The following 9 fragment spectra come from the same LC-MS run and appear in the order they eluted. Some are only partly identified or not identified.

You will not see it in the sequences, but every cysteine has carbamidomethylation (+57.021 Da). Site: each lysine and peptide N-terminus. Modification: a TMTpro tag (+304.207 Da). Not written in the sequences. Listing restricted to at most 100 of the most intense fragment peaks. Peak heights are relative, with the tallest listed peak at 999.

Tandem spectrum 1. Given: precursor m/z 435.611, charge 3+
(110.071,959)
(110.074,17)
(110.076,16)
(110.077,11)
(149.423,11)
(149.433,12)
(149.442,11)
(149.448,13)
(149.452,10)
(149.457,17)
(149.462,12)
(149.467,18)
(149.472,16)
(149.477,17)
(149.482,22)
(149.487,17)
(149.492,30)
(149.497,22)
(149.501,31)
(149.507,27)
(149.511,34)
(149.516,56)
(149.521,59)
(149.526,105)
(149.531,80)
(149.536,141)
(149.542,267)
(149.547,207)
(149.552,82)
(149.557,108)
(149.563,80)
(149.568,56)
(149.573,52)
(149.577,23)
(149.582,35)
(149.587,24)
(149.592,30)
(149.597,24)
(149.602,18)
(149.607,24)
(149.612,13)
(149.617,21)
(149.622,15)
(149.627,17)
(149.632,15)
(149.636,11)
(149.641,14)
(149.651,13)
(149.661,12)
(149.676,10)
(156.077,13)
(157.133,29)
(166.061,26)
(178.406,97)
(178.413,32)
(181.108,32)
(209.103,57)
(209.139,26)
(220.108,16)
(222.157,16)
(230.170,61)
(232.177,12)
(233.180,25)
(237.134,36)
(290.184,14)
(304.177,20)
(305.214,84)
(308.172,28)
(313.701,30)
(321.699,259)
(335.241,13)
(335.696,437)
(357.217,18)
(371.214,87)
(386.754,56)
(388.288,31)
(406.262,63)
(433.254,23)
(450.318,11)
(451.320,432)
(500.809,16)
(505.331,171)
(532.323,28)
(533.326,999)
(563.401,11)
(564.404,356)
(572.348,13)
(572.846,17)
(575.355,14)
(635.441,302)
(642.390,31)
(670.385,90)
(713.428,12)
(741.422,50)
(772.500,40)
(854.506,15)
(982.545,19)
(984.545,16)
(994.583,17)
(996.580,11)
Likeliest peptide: not identified

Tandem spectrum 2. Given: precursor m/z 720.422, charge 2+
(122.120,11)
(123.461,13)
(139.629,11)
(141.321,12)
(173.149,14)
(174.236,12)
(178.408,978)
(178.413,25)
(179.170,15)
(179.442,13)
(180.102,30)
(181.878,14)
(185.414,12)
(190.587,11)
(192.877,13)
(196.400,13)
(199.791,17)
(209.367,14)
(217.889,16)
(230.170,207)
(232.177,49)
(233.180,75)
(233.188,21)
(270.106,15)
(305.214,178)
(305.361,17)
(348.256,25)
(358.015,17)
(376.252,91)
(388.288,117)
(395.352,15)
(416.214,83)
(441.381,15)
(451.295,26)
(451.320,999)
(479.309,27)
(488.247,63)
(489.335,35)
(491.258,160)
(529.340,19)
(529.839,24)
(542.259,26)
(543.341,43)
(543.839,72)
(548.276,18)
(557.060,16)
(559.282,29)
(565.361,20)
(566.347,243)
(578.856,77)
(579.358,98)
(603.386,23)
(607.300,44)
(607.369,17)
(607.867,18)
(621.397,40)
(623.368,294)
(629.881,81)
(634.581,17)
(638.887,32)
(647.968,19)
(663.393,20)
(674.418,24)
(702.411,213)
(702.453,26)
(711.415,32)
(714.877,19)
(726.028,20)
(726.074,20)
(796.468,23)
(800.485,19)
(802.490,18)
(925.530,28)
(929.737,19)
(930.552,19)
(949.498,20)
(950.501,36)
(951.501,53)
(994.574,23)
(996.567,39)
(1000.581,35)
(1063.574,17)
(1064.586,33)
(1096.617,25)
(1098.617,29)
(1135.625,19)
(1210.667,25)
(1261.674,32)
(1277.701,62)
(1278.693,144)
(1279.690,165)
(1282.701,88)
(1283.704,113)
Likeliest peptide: ALGQEADK - about even, 40%
Matched peaks: 451.320 y(1), 566.347 y(2), 951.501 y(6), 1064.586 y(7), 376.252 b(1), 489.335 b(2), 674.418 b(4), 348.256 a(1), 711.415 p-H2O²⁺, 305.214 intact tag

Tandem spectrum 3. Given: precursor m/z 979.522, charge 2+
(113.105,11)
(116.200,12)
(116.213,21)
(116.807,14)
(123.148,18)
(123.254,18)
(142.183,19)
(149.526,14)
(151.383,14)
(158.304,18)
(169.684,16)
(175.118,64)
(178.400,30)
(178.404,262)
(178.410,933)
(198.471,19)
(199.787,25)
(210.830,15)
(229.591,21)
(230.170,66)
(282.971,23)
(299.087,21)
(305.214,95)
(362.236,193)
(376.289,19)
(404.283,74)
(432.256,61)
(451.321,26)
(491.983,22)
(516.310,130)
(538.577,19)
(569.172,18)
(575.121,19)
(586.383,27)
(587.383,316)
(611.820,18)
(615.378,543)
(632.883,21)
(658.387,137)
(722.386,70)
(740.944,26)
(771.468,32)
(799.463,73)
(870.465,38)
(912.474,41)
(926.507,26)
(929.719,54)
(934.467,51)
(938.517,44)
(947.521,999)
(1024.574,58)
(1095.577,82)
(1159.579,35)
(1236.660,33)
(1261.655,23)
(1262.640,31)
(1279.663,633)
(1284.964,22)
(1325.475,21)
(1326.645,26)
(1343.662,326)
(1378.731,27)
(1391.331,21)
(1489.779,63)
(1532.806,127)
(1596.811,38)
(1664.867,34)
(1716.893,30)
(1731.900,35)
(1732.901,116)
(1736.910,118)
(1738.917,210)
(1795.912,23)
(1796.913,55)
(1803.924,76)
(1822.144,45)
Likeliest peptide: GPGVPSPQPDVTM[+15.9949]LSR - more likely than not, 75%
Matched peaks: 175.118 y(1), 722.386 y(6), 934.467 y(8), 1159.579 y(10), 1343.662 y(12), 1596.811 y(15), 362.236 b(1), 516.310 b(3), 615.378 b(4), 799.463 b(6), 1024.574 b(8), 1236.660 b(10), 658.387 y(6)-CH4SO, 870.465 y(8)-CH4SO, 1095.577 y(10)-CH4SO, 1279.663 y(12)-CH4SO, 1326.645 y(12)-NH3, 1378.731 y(13)-CH4SO, 1532.806 y(15)-CH4SO, 587.383 a(4), 771.468 a(6), 947.521 p-CH4SO²⁺, 305.214 intact tag

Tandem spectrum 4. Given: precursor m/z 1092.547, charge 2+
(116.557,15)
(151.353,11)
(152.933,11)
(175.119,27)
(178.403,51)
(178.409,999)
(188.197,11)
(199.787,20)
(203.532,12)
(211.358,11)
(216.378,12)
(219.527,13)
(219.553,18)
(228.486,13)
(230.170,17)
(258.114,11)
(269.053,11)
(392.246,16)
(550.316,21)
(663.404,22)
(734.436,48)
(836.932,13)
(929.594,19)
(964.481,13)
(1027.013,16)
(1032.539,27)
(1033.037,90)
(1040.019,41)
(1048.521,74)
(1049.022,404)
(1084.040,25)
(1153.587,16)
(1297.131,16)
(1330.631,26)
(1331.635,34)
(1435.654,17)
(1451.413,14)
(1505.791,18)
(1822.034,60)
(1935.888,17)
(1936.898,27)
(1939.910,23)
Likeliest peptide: unassigned

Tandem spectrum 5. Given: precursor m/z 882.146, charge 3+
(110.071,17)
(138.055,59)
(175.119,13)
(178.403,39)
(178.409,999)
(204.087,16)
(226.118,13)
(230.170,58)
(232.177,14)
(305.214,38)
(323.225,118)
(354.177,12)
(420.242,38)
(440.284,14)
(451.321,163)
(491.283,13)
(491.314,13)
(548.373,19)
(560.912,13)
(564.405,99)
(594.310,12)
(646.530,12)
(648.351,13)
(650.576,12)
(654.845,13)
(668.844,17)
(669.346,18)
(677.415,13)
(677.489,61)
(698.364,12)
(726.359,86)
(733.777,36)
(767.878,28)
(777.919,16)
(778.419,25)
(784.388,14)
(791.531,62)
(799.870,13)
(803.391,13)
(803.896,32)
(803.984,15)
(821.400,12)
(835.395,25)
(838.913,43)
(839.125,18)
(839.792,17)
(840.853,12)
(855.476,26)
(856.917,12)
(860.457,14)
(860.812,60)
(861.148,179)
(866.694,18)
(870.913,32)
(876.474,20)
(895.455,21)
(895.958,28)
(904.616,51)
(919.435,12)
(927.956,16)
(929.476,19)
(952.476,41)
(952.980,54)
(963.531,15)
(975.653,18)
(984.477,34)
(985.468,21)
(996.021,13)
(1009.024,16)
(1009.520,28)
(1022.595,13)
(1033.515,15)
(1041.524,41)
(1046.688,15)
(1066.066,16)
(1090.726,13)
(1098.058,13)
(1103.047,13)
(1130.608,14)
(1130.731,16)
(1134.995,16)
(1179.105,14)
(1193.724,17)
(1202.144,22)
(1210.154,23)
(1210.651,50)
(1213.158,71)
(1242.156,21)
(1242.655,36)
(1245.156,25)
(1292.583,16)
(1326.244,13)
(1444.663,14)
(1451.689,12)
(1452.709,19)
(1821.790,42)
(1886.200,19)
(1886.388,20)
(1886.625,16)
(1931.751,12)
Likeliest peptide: unassigned

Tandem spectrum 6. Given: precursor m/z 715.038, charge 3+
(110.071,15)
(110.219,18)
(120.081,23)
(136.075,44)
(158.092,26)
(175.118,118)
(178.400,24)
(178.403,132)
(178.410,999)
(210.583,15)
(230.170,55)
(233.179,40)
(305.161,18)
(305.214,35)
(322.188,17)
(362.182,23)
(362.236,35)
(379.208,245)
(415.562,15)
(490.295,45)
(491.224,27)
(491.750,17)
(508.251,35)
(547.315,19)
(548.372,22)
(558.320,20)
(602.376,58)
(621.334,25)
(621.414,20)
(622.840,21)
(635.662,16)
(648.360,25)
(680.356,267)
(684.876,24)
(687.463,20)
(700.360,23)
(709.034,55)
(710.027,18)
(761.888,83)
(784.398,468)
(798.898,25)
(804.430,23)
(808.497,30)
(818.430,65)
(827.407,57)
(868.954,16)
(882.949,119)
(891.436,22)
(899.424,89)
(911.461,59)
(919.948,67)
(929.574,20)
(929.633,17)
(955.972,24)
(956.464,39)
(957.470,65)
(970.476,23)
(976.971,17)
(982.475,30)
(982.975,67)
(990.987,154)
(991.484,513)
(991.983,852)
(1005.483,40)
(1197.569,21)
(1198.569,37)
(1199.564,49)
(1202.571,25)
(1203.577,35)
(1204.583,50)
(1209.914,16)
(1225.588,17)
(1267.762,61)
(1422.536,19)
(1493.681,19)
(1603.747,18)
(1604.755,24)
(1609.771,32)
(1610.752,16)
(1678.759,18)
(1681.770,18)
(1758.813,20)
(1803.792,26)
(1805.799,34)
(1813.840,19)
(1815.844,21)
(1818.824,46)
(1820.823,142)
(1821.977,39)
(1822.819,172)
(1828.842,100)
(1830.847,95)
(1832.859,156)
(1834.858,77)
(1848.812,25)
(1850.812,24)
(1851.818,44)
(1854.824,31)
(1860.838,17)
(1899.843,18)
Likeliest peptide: not identified

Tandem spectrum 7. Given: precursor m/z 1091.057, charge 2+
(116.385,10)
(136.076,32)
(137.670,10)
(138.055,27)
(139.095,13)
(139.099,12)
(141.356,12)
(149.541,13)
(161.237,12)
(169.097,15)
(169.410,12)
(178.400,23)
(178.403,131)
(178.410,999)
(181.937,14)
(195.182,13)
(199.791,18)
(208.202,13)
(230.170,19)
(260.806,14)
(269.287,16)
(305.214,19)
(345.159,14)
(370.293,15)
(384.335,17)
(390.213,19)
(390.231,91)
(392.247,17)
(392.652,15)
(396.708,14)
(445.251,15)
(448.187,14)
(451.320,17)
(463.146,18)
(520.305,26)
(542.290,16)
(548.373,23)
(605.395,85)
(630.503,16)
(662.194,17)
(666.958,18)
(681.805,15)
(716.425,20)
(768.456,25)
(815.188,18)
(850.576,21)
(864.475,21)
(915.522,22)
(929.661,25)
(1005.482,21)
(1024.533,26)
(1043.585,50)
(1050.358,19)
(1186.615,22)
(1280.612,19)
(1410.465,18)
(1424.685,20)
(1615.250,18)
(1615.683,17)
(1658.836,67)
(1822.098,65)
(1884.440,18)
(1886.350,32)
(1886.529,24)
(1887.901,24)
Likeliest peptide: unidentified

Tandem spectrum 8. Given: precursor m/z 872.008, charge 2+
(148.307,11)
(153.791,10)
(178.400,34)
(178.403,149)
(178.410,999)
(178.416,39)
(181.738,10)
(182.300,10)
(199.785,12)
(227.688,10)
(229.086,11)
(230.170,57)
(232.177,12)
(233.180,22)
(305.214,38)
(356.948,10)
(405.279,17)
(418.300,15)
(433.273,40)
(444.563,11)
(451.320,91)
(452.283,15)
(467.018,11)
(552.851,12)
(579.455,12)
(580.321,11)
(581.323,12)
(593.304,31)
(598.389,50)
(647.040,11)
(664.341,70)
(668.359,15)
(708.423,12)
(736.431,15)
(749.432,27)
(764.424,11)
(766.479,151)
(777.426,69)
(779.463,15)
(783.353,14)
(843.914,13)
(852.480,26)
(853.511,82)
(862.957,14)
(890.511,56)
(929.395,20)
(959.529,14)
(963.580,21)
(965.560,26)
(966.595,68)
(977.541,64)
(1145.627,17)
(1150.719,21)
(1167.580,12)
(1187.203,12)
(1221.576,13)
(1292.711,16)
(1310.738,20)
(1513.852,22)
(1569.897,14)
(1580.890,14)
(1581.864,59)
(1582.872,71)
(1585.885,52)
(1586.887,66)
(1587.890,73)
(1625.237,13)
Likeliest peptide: unassigned

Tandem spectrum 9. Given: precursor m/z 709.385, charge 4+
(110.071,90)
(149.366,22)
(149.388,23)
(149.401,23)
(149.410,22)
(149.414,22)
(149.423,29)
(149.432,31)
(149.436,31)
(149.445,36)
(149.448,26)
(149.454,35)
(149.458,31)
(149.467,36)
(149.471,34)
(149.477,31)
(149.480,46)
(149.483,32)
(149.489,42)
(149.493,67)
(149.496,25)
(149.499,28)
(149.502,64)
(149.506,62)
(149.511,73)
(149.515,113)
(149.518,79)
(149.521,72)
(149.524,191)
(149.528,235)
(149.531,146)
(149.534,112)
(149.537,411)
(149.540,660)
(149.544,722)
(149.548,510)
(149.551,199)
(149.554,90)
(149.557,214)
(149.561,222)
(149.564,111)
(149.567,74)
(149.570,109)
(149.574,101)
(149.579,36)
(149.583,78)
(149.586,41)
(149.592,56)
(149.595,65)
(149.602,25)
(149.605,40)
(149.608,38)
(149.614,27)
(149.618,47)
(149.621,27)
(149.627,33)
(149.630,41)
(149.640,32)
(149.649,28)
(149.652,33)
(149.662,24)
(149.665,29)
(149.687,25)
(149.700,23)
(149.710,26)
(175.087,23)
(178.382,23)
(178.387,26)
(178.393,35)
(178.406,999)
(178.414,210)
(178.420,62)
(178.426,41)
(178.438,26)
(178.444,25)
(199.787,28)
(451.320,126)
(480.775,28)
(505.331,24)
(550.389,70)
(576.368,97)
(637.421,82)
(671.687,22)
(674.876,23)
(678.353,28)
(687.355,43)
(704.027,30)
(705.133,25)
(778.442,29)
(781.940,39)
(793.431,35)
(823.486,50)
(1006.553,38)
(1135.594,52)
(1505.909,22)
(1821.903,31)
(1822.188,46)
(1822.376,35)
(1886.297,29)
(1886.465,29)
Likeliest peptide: not identified

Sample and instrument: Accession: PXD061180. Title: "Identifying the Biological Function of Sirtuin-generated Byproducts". Source species: Homo sapiens. The study asks whether O-acetyl-ADP-ribose, a byproduct of sirtuin deacetylation, and related metabolites bind proteins. HCT116 cell lysates were treated with water or each metabolite, heated over a temperature gradient, and the soluble proteome was quantified in one TMTpro multiplex using a proteome integral solubility (PISA) assay. The runs are basic reversed-phase fractions of that single multiplex. Recorded for this sample: strain: HCT116; material: cell lysate; extract: soluble fraction after 48-58 °C heat gradient; multiplexed treatments: water control, O-acetyl-ADP-ribose, ADP-ribose, nicotinamide, NAD, AMP (1 mM each). Protease: trypsin. Instrument: Orbitrap Fusion Lumos (fragmentation by HCD).